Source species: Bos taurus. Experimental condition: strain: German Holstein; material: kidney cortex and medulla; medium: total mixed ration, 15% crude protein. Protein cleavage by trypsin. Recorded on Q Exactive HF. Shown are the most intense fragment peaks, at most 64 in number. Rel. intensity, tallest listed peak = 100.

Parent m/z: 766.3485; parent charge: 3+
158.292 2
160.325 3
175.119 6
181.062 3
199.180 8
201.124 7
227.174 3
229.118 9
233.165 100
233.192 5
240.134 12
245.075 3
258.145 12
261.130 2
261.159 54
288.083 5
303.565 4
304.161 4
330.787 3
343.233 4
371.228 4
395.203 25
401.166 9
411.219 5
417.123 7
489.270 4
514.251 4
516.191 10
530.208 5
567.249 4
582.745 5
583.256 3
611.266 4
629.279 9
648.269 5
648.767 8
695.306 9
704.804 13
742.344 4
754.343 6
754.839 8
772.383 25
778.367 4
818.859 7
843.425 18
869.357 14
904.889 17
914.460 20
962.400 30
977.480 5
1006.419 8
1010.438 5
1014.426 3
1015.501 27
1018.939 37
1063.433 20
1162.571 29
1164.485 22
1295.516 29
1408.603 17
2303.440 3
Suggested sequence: FLLDGDEVIMTGHC[+71.0371]QGDGYR
Match confidence: high, 99%
Elemental formula: C98H149N27O33S2; Share of listed intensity explained: 67%; Precursor neutral mass: 2296.024 Da
Peak annotations: 175.12 is y1, 199.18 is LL-CO internal, 201.12 is LD-CO internal, 227.17 is LL internal, 229.12 is LD internal, 233.17 is a2, 245.08 is DE internal, 261.16 is b2, 288.08 is DGD internal, 395.20 is y3, 401.17 is LDGD internal, 417.12 is DGDE internal, 489.27 is b4, 567.25 is y5, 582.75 is y10²⁺, 648.27 is y11²⁺, 695.31 is y6, 704.80 is y12²⁺, 754.34 is y13²⁺, 754.84 is y13²⁺ M+1, 818.86 is y14²⁺, 869.36 is y7, 904.89 is y16²⁺, 962.40 is y17²⁺, 1006.42 is y8, 1010.44 is y18-NH3²⁺, 1018.94 is y18²⁺, 1063.43 is y9, 1164.49 is y10, 1295.52 is y11, 1408.60 is y12
Probable co-eluting peptide: GSLLFTAAPLEEER/2 at m/z 766.90, with 258.15 is b3, 304.16 is y2, 371.23 is b4, 772.38 is y6, 843.43 is y7, 914.46 is y8, 1015.50 is y9, 1162.57 is y10